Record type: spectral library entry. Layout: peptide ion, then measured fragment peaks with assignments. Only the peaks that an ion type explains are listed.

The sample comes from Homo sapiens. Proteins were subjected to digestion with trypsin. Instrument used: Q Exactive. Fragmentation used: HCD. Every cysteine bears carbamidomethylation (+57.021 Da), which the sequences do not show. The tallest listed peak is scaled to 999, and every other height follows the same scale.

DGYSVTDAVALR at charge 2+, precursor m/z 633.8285
136.077(999) <immonium Y>
175.120(240) <y1>
286.143(283) <internal DAV>
336.123(89) <b3>
405.141(122) <b4-H2O>
529.350(137) <y5>
644.372(137) <y6>
745.430(479) <y7>
844.501(181) <y8>
931.532(370) <y9>
Confidence: very strong

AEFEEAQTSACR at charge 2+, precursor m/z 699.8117
102.056(166) <immonium E>
120.082(794) <immonium F>
173.094(395) <a2>
175.121(264) <y1>
201.089(785) <b2>
330.133(107) <internal EEA>
335.154(121) <y2>
348.162(229) <b3>
477.206(178) <b4>
493.224(376) <y4>
594.275(680) <y5>
722.334(725) <y6>
793.372(999) <y7>
922.418(882) <y8>
1033.441(100) <y9-H2O>
1051.460(554) <y9>
Confidence: very strong